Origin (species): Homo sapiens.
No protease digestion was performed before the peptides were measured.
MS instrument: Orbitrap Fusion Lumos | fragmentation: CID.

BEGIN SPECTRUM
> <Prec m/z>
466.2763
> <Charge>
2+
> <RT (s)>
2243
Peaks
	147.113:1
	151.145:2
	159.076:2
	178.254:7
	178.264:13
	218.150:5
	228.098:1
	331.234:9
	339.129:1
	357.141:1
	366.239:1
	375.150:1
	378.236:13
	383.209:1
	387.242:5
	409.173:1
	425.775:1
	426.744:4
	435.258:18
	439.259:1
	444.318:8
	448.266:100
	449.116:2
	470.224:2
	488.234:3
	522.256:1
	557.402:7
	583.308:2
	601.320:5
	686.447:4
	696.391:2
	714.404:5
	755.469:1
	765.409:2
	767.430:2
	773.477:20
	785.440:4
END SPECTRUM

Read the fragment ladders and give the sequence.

With m/z 466.2763 and charge 2+, the precursor has a neutral mass of 930.538 Da.

With water plus a proton (19.018) as the starting point, the y ladder from the C-terminus reads:
y1 147.113: +128.095 = K
y2 218.150: +71.037 = A
y3 331.234: +113.084 = L/I
y4 444.318: +113.084 = L/I
y5 557.402: +113.084 = L/I
y6 686.447: +129.045 = E
y7 773.477: +87.030 = S
The whole peptide (MH+) lies 158.07 above the last y ion, matching a gap that may be A + S, or G + T (this step gives no order)

b series, N-terminal end first, starting from the mass of a proton (1.007):
b2 159.076: +158.069 = a gap that may be A + S, or G + T (this step gives no order)
b4 375.150: +216.074 = a gap that may be C + L/I, or D + T, or E + S (this step gives no order)
b5 488.234: +113.084 = L/I
b6 601.320: +113.086 = L/I
b7 714.404: +113.084 = L/I
b8 785.440: +71.036 = A
Remainder from the last b ion to MH+ minus water: 128.09 = K

Partial sequence: [gap 158.069]SELLLAK. Any L could be I.

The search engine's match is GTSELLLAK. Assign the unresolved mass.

158.069 Da is GT, whose residues add up to 158.069.
Whole peptide: calculated 930.539 Da, measured 930.538.

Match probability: 99%
Labelled peaks:
mz,ion
773.48,y7
378.24,y7-H2O^2+
331.23,y3
444.32,y4
557.40,y5
601.32,b6
218.15,y2
387.24,y7^2+
714.40,b7
686.45,y6
785.44,b8
488.23,b5
583.31,b6-H2O
696.39,b7-H2O
159.08,b2
767.43,b8-H2O
470.22,b5-H2O
147.11,y1
375.15,b4
357.14,b4-H2O
755.47,y7-H2O
228.10,b3-H2O